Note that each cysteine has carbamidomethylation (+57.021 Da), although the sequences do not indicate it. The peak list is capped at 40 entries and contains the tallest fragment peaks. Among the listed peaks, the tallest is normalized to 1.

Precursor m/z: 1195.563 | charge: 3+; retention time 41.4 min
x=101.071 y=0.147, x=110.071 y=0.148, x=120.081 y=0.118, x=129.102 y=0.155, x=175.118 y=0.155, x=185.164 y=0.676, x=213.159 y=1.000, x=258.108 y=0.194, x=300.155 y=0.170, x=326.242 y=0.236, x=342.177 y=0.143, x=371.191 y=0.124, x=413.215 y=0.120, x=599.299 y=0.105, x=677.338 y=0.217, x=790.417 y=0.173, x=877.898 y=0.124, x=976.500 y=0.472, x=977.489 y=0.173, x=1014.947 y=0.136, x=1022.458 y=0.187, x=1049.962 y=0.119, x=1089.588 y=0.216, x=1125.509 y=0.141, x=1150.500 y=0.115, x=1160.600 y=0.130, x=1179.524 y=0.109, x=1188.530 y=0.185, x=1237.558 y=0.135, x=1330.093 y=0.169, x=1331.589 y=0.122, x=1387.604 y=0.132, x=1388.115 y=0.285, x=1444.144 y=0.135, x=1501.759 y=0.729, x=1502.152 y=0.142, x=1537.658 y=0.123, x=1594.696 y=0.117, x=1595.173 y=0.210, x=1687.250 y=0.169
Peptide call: IVLADADLDNAVEFAHHGVFYHQGQCCIAASR, probability 90%
Modifications: only the fixed ones | Chemical formula: C156H234N46O48S2 | Theoretical neutral mass: 3583.6725 Da | Share of listed intensity explained: 55% | Cleavages seen: 12 of 31 | Protein match: Aldehyde dehydrogenase 1A1 (ALDH1A1, P00352) | Protein positions: 277-308 | Precursor neutral mass: 3583.667 Da
What each peak is:
  101.071 Imm-Q
  110.071 Imm-H
  120.081 Imm-F
  175.118 y1+
  185.164 a2+
  213.159 b2+
  258.108 internal ADA
  300.155 internal LAD
  326.242 b3+
  371.191 internal LADA
  677.338 y6+
  1022.458 y9+
  1049.962 y18++
  1150.500 y10+
  1179.524 y20-NH3++
  1237.558 y21++
  1330.093 y23++
  1387.604 y24++
  1388.115 y24++ iso1
  1444.144 y25++
  1594.696 y28++

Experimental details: The sample was obtained from Homo sapiens. Recorded for this sample: run type: fraction series; strain: MHCC97H; material: cells; health: hepatocellular carcinoma; method: Q Exactive, data-dependent LC-MS/MS. The spectra were recorded with HCD fragmentation.